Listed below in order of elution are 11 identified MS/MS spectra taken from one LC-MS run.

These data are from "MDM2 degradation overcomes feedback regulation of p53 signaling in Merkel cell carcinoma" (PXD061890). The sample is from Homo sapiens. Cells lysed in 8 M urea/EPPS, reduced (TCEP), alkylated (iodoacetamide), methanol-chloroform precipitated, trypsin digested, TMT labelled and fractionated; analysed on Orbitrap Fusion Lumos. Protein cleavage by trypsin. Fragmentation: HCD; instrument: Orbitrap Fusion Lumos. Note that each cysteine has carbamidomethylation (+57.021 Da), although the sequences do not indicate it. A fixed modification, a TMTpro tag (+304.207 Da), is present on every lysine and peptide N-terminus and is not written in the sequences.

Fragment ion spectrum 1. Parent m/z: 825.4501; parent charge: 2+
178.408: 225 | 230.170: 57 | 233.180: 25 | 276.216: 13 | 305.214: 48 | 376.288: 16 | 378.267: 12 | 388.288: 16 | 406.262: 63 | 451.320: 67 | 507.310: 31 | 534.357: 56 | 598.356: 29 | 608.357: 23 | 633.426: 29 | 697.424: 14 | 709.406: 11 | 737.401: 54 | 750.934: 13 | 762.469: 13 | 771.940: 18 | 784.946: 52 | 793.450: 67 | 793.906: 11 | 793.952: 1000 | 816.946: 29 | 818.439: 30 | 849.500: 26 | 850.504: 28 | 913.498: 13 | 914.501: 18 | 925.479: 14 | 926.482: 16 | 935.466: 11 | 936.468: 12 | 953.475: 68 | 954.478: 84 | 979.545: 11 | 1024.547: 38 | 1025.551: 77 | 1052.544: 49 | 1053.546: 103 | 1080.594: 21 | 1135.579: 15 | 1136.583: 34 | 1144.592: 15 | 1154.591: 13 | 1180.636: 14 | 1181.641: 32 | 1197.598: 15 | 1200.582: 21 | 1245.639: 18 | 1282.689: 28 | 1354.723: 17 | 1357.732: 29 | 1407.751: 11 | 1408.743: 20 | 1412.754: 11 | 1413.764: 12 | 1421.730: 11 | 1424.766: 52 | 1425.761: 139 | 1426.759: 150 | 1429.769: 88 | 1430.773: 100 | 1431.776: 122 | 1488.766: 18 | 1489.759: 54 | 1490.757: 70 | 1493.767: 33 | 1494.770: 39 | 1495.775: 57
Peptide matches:
* TTTESEVM(+15.99)K (0.90)
Marked peaks: b6 at 953.475, y1 at 451.320, parent-CH4SO++ at 793.450, b1 at 406.262, y2-CH4SO at 534.357, b4 at 737.401, b7 at 1052.544, intact tag at 305.214, a7 at 1024.547, b2 at 507.310, y3-CH4SO at 633.426, y2 at 598.356, y5-CH4SO 13C at 850.504, y5-CH4SO at 849.500, b3 at 608.357, a6 13C at 926.482, b8-CH4SO at 1135.579, y3 at 697.424, a6 at 925.479, y8-CH4SO at 1180.636, y5 at 913.498, y4-CH4SO at 762.469, b6-H2O 13C at 936.468, a1 at 378.267, b6-H2O at 935.466, a4 at 709.406

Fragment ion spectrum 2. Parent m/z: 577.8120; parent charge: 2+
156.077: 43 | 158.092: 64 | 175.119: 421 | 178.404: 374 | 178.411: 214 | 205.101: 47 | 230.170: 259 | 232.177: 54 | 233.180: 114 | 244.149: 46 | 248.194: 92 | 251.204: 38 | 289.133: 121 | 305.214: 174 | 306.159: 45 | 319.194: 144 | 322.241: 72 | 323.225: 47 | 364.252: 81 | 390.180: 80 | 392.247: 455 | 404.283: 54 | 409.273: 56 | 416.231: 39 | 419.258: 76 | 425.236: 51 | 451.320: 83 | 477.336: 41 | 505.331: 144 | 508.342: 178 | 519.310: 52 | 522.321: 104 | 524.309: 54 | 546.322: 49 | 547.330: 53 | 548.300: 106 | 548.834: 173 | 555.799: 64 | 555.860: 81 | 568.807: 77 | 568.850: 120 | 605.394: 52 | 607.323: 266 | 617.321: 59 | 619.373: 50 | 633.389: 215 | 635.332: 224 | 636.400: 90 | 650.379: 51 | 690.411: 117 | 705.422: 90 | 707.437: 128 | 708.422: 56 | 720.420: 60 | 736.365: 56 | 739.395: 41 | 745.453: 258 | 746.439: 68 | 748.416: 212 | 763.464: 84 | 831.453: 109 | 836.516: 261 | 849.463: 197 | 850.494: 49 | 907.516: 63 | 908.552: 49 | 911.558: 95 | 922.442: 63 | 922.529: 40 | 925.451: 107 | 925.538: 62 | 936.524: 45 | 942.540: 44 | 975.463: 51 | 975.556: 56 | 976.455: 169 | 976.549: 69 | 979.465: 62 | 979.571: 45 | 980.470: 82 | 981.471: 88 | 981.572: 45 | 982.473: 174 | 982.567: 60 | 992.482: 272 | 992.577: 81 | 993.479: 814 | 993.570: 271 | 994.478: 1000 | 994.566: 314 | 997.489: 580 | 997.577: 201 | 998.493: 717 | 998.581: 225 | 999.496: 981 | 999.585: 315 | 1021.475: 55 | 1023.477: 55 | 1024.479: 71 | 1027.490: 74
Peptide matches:
* NESLTMR (0.90)
Marked peaks: y1 at 175.119, y5 at 607.323, b3 at 635.332, b4 at 748.416, b5 at 849.463, intact tag at 305.214, y2-NH3 at 289.133, b5-H2O at 831.453, b2 at 548.300, y3-NH3 at 390.180, parent-H2O++ at 568.807, b1 at 419.258, y1-NH3 at 158.092, a4 at 720.420, b3-H2O at 617.321, y6 at 736.365, y2 at 306.159

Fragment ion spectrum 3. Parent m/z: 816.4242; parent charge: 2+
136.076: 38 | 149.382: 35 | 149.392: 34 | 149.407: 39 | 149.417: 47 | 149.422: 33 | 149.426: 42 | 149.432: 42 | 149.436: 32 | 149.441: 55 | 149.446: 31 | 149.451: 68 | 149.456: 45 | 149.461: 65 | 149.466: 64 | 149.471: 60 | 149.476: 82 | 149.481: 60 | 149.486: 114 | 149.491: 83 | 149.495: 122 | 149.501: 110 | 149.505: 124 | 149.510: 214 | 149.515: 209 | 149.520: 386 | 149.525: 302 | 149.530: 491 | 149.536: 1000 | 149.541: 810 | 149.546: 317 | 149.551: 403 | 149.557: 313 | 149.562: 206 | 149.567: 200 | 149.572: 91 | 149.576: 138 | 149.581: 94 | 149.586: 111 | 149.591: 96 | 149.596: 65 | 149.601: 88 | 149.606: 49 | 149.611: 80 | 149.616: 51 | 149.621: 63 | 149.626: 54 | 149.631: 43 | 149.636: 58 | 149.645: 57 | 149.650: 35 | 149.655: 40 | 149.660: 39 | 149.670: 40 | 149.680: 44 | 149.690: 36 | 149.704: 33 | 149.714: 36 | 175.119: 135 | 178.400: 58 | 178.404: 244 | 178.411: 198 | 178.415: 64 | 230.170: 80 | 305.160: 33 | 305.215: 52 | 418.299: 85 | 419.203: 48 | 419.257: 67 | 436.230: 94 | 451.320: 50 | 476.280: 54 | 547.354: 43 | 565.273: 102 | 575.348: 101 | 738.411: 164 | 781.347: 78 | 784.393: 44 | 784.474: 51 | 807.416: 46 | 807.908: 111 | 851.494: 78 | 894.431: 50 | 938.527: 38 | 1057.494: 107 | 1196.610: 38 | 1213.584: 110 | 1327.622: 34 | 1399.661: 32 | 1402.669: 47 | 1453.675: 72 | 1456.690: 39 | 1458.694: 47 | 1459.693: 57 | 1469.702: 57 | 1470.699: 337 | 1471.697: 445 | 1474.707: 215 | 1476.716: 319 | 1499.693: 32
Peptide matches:
* NGVYISEENFR (0.90)
Marked peaks: b4 at 738.411, y1 at 175.119, parent-NH3++ at 807.908, y10 at 1213.584, y8 at 1057.494, y4 at 565.273, b3 at 575.348, y3 at 436.230, b5 at 851.494, y6 at 781.347, b1 at 419.257, b2 at 476.280, intact tag at 305.215, y7 at 894.431, y3-NH3 at 419.203, parent-H2O++ at 807.416, a3 at 547.354, b6 at 938.527, b8 at 1196.610, immonium Y at 136.076, y2-NH3 at 305.160

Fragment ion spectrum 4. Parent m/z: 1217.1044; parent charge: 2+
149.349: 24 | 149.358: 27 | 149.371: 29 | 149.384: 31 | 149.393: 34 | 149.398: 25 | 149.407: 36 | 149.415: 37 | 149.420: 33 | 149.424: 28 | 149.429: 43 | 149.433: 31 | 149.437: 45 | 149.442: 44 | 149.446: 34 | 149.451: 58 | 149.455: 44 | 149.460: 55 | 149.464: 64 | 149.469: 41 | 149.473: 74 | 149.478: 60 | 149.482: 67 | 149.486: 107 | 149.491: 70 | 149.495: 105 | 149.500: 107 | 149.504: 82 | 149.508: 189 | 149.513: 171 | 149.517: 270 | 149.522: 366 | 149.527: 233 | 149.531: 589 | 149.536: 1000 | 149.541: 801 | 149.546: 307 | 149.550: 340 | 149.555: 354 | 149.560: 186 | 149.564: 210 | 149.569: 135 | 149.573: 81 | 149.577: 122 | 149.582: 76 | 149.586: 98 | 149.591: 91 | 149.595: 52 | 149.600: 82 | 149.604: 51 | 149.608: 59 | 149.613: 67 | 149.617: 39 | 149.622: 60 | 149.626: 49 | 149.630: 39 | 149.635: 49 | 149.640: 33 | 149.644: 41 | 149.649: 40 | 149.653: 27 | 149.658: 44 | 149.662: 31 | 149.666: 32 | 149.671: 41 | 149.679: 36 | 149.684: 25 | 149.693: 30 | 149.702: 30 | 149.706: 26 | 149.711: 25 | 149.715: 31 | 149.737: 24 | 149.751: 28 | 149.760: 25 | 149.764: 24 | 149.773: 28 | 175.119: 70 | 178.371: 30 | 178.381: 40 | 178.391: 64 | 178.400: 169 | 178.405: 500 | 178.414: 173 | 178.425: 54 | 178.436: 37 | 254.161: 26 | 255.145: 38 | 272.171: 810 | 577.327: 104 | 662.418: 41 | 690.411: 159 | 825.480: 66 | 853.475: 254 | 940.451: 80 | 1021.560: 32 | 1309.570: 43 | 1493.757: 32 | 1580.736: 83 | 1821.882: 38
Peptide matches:
* GSQLYPAQQTDVYYQDPR (0.90)
Marked peaks: y2 at 272.171, b5 at 853.475, b4 at 690.411, b3 at 577.327, y13 at 1580.736, y7 at 940.451, y1 at 175.119, a5 at 825.480, a4 at 662.418, y2-NH3 at 255.145, b11 at 1493.757, b7 at 1021.560, y2-H2O at 254.161

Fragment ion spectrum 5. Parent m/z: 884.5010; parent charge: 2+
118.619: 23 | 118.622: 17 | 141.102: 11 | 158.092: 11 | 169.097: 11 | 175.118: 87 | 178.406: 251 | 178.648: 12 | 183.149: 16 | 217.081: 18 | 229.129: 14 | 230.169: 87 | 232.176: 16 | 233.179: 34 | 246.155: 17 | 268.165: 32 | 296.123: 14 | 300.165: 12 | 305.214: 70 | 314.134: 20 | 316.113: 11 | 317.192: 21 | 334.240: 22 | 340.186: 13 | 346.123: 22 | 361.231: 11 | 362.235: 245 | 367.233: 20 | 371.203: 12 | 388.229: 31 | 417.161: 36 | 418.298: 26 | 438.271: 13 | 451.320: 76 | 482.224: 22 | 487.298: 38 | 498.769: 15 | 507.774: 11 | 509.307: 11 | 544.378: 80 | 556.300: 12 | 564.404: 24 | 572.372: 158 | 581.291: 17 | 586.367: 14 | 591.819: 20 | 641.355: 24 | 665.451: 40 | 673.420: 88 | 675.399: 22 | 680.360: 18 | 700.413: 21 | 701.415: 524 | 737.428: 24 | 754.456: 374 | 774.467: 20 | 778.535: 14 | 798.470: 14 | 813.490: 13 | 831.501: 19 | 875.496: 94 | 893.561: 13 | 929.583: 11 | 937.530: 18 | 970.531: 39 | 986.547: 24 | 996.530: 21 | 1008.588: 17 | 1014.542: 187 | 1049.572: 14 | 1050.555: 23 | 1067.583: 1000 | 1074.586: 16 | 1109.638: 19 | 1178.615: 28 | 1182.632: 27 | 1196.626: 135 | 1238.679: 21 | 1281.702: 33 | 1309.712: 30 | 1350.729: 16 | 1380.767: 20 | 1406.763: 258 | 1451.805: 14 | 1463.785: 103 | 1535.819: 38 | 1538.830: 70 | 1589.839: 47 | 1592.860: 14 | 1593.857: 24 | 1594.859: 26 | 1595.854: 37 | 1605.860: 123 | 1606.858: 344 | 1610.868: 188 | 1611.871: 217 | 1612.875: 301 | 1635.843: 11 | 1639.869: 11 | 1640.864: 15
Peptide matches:
* GPLEPSEPAVVAAAR (0.99)
Marked peaks: y11 at 1067.583, b4 at 701.415, y8 at 754.456, y14 at 1406.763, b1 at 362.235, b7 at 1014.542, b3 at 572.372, y12 at 1196.626, parent-H2O++ at 875.496, a4 at 673.420, y1 at 175.118, a3 at 544.378, intact tag at 305.214, y10 at 970.531, y5 at 487.298, b10 at 1281.702, internal-PAV at 268.165, y4 at 388.229, y13 at 1309.712, y12-H2O at 1178.615, b9 at 1182.632, a7 at 986.547, y8-NH3 at 737.428, y11-NH3 at 1050.555, internal-PSEPA at 482.224, a1 at 334.240, b7-H2O at 996.530, y3 at 317.192, b11 at 1380.767, internal-PAVV at 367.233, internal-EPS at 314.134, internal-SE at 217.081, y2 at 246.155, internal-PSEPAV at 581.291, y6 at 586.367, b12 at 1451.805, internal-EPS-H2O at 296.123, y11-H2O at 1049.572, b5 at 798.470, y2-NH3 at 229.129, internal-PAVVA at 438.271, internal-PLE at 340.186, y3-NH3 at 300.165, y4-NH3 at 371.203, internal-PAVVAA at 509.307, y1-NH3 at 158.092, internal-PA-CO at 141.102, internal-PA at 169.097

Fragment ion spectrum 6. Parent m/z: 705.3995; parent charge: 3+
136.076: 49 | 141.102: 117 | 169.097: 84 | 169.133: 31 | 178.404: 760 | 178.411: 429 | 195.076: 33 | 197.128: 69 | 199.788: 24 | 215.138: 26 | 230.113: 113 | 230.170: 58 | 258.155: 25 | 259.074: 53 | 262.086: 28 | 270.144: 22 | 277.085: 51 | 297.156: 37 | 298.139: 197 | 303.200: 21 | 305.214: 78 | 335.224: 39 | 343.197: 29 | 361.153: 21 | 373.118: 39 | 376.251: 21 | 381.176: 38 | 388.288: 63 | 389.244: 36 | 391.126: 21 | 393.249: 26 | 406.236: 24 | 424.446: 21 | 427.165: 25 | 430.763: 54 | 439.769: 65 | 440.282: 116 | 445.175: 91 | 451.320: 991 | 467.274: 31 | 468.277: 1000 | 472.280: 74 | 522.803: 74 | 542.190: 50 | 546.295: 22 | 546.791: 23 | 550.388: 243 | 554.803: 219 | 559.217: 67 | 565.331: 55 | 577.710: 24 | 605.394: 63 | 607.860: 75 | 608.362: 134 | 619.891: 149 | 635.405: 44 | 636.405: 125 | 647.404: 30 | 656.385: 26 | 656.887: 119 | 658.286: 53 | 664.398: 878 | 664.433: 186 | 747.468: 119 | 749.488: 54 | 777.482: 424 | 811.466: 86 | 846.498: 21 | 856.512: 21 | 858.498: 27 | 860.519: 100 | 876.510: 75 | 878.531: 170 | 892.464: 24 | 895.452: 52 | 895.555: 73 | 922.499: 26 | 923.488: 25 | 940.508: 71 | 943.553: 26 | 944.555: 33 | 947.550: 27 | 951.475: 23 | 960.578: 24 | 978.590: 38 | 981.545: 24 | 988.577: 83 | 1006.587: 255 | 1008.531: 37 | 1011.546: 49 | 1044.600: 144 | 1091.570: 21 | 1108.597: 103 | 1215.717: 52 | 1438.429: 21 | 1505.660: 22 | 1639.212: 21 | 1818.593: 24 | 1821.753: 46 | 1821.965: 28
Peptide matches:
* YPVITQPAEM(+15.99)NVK (0.99)
Marked peaks: b1 at 468.277, y1 at 451.320, b3 at 664.398, b4 at 777.482, b6 at 1006.587, y2 at 550.388, y7++ at 554.803, internal-PAE at 298.139, y3 at 664.433, b5 at 878.531, y7-CH4SO at 1044.600, a3 at 636.405, y4-CH4SO at 747.468, internal-PA-CO at 141.102, a1 at 440.282, internal-TQ at 230.113, y7 at 1108.597, b5-H2O at 860.519, internal-PAEM(+15.99) at 445.175, y4 at 811.466, internal-PA at 169.097, b6-H2O at 988.577, intact tag at 305.214, y5-CH4SO at 876.510, y7-CH4SO++ at 522.803, y5 at 940.508, internal-PV at 197.128, internal-PAEM(+15.99)N at 559.217, b2 at 565.331, a4 at 749.488, internal-EM(+15.99)-H2O at 259.074, internal-PAEM(+15.99)NV at 658.286, internal-EM(+15.99) at 277.085, y6 at 1011.546, immonium Y at 136.076, internal-EM(+15.99)N-H2O at 373.118, a6 at 978.590, internal-QPA at 297.156, internal-PV-CO at 169.133, y3-NH3 at 647.404, internal-ITQ at 343.197, internal-M(+15.99)N at 262.086, y6-CH4SO at 947.550, y5-H2O at 922.499, internal-IT at 215.138, y5-NH3 at 923.488, y4++ at 406.236, y7-NH3++ at 546.295, y7-NH3 at 1091.570, internal-M(+15.99)NV at 361.153, internal-EM(+15.99)N at 391.126

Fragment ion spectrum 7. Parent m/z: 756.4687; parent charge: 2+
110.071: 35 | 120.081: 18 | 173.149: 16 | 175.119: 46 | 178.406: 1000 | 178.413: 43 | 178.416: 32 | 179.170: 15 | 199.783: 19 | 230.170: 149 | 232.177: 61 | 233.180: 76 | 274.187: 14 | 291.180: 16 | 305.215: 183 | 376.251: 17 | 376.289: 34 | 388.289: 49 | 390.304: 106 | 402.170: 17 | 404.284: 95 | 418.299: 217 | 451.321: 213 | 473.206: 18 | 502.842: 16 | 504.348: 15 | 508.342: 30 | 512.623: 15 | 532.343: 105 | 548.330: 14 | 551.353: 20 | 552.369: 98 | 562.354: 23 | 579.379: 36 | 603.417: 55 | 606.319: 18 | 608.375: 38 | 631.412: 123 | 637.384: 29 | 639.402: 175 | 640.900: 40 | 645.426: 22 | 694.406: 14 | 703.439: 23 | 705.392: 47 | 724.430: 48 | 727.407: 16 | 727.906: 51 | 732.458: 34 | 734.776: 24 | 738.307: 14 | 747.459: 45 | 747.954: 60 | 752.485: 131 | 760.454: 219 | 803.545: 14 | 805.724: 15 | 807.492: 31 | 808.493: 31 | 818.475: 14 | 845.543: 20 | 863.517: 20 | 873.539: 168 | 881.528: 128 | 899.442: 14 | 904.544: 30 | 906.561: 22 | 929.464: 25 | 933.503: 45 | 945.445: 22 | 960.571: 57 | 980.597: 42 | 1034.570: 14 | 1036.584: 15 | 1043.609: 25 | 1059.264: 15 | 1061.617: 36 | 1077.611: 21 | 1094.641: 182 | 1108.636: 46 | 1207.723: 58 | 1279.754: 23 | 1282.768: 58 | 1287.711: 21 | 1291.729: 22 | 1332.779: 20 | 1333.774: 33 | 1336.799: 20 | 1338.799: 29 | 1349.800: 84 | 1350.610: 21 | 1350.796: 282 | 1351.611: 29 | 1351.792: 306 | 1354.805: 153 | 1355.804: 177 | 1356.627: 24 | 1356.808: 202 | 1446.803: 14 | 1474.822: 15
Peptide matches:
* INVELSTK (0.99)
Marked peaks: b4 at 760.454, b1 at 418.299, y1 at 451.321, intact tag at 305.215, y7 at 1094.641, y3 at 639.402, b5 at 873.539, y4 at 752.485, y5 at 881.528, b3 at 631.412, a1 at 390.304, b2 at 532.343, y2 at 552.369, parent-NH3++ at 747.954, b6 at 960.571, a3 at 603.417, parent-H2O++ at 747.459, y6 at 980.597, b7 at 1061.617, a4 at 732.458, b7-H2O at 1043.609, y7-NH3 at 1077.611, y5-H2O at 863.517, a5 at 845.543, a2 at 504.348

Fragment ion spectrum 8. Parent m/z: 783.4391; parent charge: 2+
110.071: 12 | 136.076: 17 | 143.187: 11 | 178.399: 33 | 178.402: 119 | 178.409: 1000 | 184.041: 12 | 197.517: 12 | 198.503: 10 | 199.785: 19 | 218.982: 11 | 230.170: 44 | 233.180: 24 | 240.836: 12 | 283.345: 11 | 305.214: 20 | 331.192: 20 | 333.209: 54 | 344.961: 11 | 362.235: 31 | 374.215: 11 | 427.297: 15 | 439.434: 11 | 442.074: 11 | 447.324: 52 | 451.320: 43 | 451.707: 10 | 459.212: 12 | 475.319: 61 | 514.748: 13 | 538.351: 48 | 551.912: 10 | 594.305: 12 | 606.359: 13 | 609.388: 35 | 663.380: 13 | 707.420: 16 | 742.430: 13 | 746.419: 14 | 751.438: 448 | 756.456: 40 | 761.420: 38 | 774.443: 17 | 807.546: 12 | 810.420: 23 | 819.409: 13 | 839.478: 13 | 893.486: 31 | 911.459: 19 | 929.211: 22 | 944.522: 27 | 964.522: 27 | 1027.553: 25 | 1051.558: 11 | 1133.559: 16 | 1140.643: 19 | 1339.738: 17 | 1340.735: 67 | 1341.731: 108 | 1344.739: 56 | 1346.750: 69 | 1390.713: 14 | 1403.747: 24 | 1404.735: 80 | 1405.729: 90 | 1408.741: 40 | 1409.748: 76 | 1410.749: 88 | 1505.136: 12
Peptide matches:
* GIMGM(+15.99)FASK (0.85)
* none of these (0.15)
Marked peaks: parent-CH4SO++ at 751.438, b2 at 475.319, a2 at 447.324, y2 at 538.351, y1 at 451.320, y4 at 756.456, y3 at 609.388, b6-CH4SO at 893.486, b1 at 362.235, b7-CH4SO at 964.522, y7-CH4SO at 1027.553, b5 at 810.420, intact tag at 305.214, y8-CH4SO at 1140.643, b5-CH4SO at 746.419, b4 at 663.380, b3 at 606.359, y8-NH3++ at 594.305, b8-CH4SO at 1051.558

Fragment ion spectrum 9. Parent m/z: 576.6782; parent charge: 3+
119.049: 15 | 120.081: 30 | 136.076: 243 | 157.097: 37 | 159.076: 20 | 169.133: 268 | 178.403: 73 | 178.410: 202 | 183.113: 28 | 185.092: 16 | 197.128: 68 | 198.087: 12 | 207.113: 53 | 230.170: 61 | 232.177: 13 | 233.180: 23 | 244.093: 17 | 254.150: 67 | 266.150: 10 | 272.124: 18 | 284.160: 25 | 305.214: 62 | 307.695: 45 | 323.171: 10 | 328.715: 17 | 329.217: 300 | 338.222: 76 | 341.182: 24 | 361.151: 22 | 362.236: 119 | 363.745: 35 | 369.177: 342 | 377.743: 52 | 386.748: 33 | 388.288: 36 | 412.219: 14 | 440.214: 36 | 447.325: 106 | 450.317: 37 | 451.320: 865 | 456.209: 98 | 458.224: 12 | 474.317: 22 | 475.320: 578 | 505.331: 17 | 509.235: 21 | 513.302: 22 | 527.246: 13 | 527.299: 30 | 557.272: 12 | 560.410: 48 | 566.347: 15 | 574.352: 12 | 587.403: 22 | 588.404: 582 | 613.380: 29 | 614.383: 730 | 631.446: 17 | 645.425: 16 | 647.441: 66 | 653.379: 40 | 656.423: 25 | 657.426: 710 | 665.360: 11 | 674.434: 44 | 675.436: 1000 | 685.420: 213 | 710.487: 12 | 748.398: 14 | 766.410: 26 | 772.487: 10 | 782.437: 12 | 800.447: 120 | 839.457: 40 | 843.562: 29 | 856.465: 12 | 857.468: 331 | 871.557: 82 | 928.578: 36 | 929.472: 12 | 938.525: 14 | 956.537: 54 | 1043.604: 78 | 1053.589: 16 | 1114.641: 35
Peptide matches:
* GIISPVGDAYK (0.99)
Marked peaks: b4 at 675.436, y1 at 451.320, y2 at 614.383, b4-H2O at 657.426, b3 at 588.404, b2 at 475.320, internal-PVGD at 369.177, y5 at 857.468, internal-PV-CO at 169.133, immonium Y at 136.076, y3 at 685.420, y4 at 800.447, b1 at 362.236, a2 at 447.325, b6 at 871.557, b8 at 1043.604, internal-PV at 197.128, internal-PVG at 254.150, a4 at 647.441, intact tag at 305.214, y6 at 956.537, a3 at 560.410, y2++ at 307.695, y5-H2O at 839.457, internal-VG at 157.097, b7 at 928.578, internal-PVGDA at 440.214, b9 at 1114.641, y7++ at 527.299, a6 at 843.562, internal-SPV at 284.160, internal-SPVG at 341.182, internal-VGD at 272.124, internal-GDA at 244.093, internal-SP at 185.092, y7 at 1053.589, y6-H2O at 938.525, y4-H2O at 782.437, internal-SPV-H2O at 266.150, b5 at 772.487

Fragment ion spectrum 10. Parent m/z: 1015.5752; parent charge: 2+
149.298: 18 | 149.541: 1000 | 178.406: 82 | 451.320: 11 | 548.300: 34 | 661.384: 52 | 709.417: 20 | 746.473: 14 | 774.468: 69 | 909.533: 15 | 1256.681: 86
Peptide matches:
* QDLIPSYSLGSNK (0.99)
Marked peaks: y9 at 1256.681, b4 at 774.468, b3 at 661.384, b2 at 548.300, y4 at 709.417, y6 at 909.533, a4 at 746.473, y1 at 451.320

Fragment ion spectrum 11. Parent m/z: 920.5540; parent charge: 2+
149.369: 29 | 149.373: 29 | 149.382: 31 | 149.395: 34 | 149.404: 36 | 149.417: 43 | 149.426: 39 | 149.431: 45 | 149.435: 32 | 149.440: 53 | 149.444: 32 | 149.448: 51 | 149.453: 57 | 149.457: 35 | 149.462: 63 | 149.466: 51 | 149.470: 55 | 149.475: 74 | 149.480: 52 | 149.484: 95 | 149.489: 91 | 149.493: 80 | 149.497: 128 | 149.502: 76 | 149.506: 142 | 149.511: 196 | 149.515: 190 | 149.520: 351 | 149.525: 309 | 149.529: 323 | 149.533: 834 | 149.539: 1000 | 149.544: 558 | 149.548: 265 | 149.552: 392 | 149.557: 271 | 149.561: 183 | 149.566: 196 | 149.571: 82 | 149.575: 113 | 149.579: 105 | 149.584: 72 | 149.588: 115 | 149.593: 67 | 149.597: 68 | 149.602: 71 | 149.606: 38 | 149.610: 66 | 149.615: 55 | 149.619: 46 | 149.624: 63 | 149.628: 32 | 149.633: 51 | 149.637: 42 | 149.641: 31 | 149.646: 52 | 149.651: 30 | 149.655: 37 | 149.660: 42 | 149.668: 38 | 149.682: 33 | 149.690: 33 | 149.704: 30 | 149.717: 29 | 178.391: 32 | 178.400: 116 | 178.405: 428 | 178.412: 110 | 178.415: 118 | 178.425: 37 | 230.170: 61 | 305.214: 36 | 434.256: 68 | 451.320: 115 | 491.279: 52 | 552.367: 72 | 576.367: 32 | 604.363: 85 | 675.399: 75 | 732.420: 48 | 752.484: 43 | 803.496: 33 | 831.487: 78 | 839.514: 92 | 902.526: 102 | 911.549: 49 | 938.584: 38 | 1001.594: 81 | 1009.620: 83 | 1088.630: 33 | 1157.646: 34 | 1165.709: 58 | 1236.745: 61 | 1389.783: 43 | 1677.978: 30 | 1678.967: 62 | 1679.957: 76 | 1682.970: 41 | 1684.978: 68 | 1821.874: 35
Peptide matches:
* EGIAGVAVSSITK (0.90)
Marked peaks: y1 at 451.320, b7 at 902.526, y5 at 839.514, b3 at 604.363, y7 at 1009.620, b8 at 1001.594, b6 at 831.487, b4 at 675.399, y2 at 552.367, b1 at 434.256, y10 at 1236.745, y9 at 1165.709, b2 at 491.279, parent-H2O++ at 911.549, b5 at 732.420, y4 at 752.484, b12 at 1389.783, y6 at 938.584, intact tag at 305.214, b10-H2O at 1157.646, a6 at 803.496, b9 at 1088.630, a3 at 576.367